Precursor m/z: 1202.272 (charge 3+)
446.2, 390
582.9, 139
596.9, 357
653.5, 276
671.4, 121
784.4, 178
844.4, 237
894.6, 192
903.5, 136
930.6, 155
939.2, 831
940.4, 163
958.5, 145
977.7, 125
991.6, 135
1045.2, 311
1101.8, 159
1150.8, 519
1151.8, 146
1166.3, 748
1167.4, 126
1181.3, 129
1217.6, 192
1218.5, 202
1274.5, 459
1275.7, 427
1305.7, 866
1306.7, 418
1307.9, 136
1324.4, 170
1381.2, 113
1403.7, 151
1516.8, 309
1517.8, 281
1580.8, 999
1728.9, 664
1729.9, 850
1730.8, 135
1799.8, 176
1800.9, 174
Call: (tmt)-TDPAGLSSPHLPGTSSAAPDLEGPEFPVESVASR
P(correct): 90%
Molecular formula: C154[13C]4H247N40[15N]O55 | Theoretical neutral mass: 3603.7896 Da | Intensity explained: 85% | Bond coverage: 14 of 33 | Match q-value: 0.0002 | Protein match: Polycomb group protein ASXL1 (ASXL1, Q8IXJ9) | Location: 456-489 | Observed mass: 3603.794 Da | Order not fixed by the main ion series: T1-D2, P3-G5, P9-H10, P12-A17, P19-D20, P24-E25, P27-R34
Ion assignments:
446.2 → b2
596.9 → b10++
653.5 → b11++
671.4 → b5
784.4 → b6
844.4 → y8
894.6 → b17-H2O++
903.5 → b17++
939.2 → b18++
958.5 → b8
991.6 → y9
1045.2 → b20++
1101.8 → b21++
1150.8 → y23++
1166.3 → b22++
1217.6 → y11
1274.5 → y12
1305.7 → b11
1306.7 → b11 isotope
1324.4 → y26++
1381.2 → b26++
1403.7 → y13
1516.8 → y14
1517.8 → y14 isotope
1580.8 → y32++
1728.9 → y16
1729.9 → y16 isotope
1799.8 → y17
1800.9 → y17 isotope

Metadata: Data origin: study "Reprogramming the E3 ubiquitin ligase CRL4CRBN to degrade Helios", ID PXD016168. Taxon: Homo sapiens. Recorded for this sample: run type: fraction series; strain: Jurkat; material: cells; health: T-cell acute lymphoblastic leukemia cell line; time: 4 hours; tmt channels: vehicle (DMSO) x3, ALV1 1 µM, ALV2 1 µM; fraction: 7. Cleavage enzyme: trypsin. How were the spectra acquired? On Orbitrap Fusion Lumos, using CID. Fragment m/z values are accurate only to about 0.5.